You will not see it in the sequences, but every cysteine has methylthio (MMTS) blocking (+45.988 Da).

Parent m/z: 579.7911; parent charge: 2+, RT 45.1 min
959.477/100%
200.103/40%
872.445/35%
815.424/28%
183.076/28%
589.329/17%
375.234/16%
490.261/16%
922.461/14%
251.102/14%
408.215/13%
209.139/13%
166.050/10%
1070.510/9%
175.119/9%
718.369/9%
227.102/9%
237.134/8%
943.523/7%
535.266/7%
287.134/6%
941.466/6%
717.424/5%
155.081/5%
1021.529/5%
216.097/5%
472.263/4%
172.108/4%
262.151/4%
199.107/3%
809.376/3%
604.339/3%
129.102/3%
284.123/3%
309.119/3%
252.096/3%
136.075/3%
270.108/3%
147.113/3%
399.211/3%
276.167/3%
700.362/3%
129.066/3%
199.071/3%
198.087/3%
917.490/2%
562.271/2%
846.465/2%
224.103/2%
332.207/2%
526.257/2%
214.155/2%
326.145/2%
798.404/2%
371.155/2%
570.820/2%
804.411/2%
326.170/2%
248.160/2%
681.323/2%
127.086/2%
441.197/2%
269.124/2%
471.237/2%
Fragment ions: y9 = 959.48, b2 = 200.10, y8 = 872.45, y7 = 815.42, b2-NH3 = 183.08, y5 = 589.33, y3 = 375.23, y4 = 490.26, y7^2+ = 408.22, y10-NH3 = 1070.51, y1 = 175.12, y6 = 718.37, int(PE) = 227.10, y10-H2O^2+ = 535.27, b3 = 287.13, y9-H2O = 941.47, int(GP) = 155.08, int(QS) = 216.10, a2 = 172.11, y2 = 262.15, int(PE-CO) = 199.11, int(GPE) = 284.12, b3-NH3 = 270.11, y7-H2O^2+ = 399.21, y6-H2O = 700.36, int(QS-H2O) = 198.09, b4-H2O = 326.15, y7-NH3 = 798.40, int(SGPE) = 371.16, int(PEV) = 326.17, int(GP-CO) = 127.09, int(PEVD) = 441.20, b3-H2O = 269.12, y9-H2O^2+ = 471.24
Possible peptides: {"AQSGPEVDLSR": "very high"}
Modifications: none; Formula: C47H79N15O19; Intensity explained: 75%; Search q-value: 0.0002; Organism: Marchantia polymorpha; Measured neutral mass: 1157.568 Da; Residues whose order the peaks leave open: A1-Q2
Probably co-isolated: HVIQEFETR, charge 2, m/z 579.80; its peaks: b2 = 237.13, y2 = 276.17, y5 = 681.32, y6 = 809.38, y7 = 922.46, y8 = 1021.53

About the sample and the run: The sample was prepared from Marchantia polymorpha. Proteins were cut into peptides with trypsin. Instrument and fragmentation method: Orbitrap Exploris 480, HCD.